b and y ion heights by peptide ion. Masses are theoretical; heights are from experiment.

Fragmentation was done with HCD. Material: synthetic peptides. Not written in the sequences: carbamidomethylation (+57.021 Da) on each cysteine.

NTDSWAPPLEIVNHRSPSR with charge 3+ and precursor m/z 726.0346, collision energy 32
pk 981.003 15 y17++;
pk 923.490 18 y16++;
pk 879.974 16 y15++;
pk 786.934 38 y14++;
pk 751.415 100 y13++;
pk 702.889 7 y12++;
pk 533.299 3 y9++;
pk 418.157 4 b4;
pk 331.125 4 b3;
pk 216.098 15 b2;
pk 175.119 3 y1

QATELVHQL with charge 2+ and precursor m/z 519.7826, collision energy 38
pk 910.499 2 y8;
pk 839.462 7 y7;
pk 779.405 4 b7;
pk 738.414 9 y6;
pk 609.372 18 y5;
pk 543.277 2 b5;
pk 496.288 29 y4;
pk 454.235 6 b8++;
pk 430.193 2 b4;
pk 397.219 100 y3;
pk 301.151 4 b3;
pk 260.160 26 y2;
pk 200.103 14 b2;
pk 132.102 10 y1

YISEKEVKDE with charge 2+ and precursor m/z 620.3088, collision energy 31
pk 1076.547 9 y9;
pk 977.530 5 b8;
pk 963.463 100 y8;
pk 876.431 12 y7;
pk 849.435 12 b7;
pk 750.367 14 b6;
pk 747.388 16 y6;
pk 619.293 11 y5;
pk 546.782 24 b9++;
pk 538.777 26 y9++;
pk 490.251 13 y4;
pk 482.235 46 y8++;
pk 391.182 19 y3;
pk 277.155 34 b2;
pk 263.087 27 y2;
pk 148.060 15 y1

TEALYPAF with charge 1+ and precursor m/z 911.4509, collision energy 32
pk 578.282 4 b5;
pk 497.239 19 y4;
pk 415.219 29 b4;
pk 334.176 73 y3;
pk 302.135 100 b3;
pk 237.123 13 y2;
pk 231.098 23 b2;
pk 166.086 3 y1

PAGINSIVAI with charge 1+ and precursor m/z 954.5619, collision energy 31
pk 823.467 37 b9;
pk 786.472 11 y8;
pk 752.430 85 b8;
pk 653.362 78 b7;
pk 540.278 76 b6;
pk 453.246 100 b5;
pk 339.203 88 b4;
pk 302.207 10 y3;
pk 226.119 93 b3;
pk 169.097 17 b2

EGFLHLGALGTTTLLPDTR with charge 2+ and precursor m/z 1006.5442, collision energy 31
pk 1565.865 19 y15;
pk 1428.806 47 y14;
pk 1315.722 99 y13;
pk 1258.700 15 y12;
pk 1187.663 22 y11;
pk 1074.579 30 y10;
pk 938.509 17 b9;
pk 825.425 21 b8;
pk 783.436 26 y15++;
pk 754.388 17 b7;
pk 697.367 27 b6;
pk 584.283 30 b5;
pk 488.246 37 y4;
pk 334.140 22 b3;
pk 276.167 100 y2

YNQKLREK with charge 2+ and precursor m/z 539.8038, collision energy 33
pk 915.537 35 y7;
pk 801.494 96 y6;
pk 673.436 88 y5;
pk 545.341 100 y4;
pk 458.272 82 y7++;
pk 432.257 39 y3;
pk 278.114 46 b2;
pk 147.113 24 y1

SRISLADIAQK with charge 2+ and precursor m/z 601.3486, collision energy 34
pk 1055.584 18 b10;
pk 958.557 2 y9;
pk 927.526 43 b9;
pk 856.489 26 b8;
pk 845.473 3 y8;
pk 743.405 100 b7;
pk 645.357 2 y6;
pk 628.378 5 b6;
pk 574.320 2 y5;
pk 557.341 3 b5;
pk 464.267 2 b9++;
pk 459.293 13 y4;
pk 444.257 2 b4;
pk 428.748 4 b8++;
pk 372.206 6 b7++;
pk 346.208 11 y3;
pk 275.171 9 y2;
pk 244.140 3 b2;
pk 147.113 15 y1

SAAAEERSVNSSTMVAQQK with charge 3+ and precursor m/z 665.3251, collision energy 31
pk 1290.592 5 b13;
pk 1189.544 5 b12;
pk 1093.531 13 y10;
pk 1015.480 11 b10;
pk 979.488 11 y9;
pk 918.449 100 y17++;
pk 901.437 22 b9;
pk 892.456 22 y8;
pk 882.931 65 y16++;
pk 847.412 54 y15++;
pk 805.424 33 y7;
pk 802.369 11 b8;
pk 782.891 24 y14++;
pk 718.370 5 y13++;
pk 715.337 8 b7;
pk 704.376 30 y6;
pk 573.336 43 y5;
pk 551.760 8 b11++;
pk 508.244 10 b10++;
pk 474.267 54 y4;
pk 430.193 5 b5;
pk 403.230 11 y3;
pk 401.688 5 b8++;
pk 301.151 11 b4;
pk 275.171 13 y2;
pk 230.114 57 b3;
pk 159.076 89 b2;
pk 147.113 14 y1

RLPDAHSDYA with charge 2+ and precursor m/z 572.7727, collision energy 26
pk 892.427 8 b8;
pk 875.353 4 y8;
pk 777.400 4 b7;
pk 690.368 18 b6;
pk 663.273 11 y6;
pk 592.236 4 y5;
pk 553.309 11 b5;
pk 528.249 57 b9++;
pk 482.272 22 b4;
pk 455.177 3 y4;
pk 446.717 100 b8++;
pk 389.204 15 b7++;
pk 345.688 13 b6++;
pk 270.192 4 b2;
pk 253.118 10 y2

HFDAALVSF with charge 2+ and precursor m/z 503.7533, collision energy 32
pk 841.420 3 b8;
pk 754.388 24 b7;
pk 655.320 100 b6;
pk 542.236 67 b5;
pk 471.199 13 b4;
pk 421.214 2 b8++;
pk 400.162 8 b3;
pk 352.187 1 y3;
pk 328.164 2 b6++;
pk 285.135 15 b2;
pk 253.118 78 y2;
pk 166.086 67 y1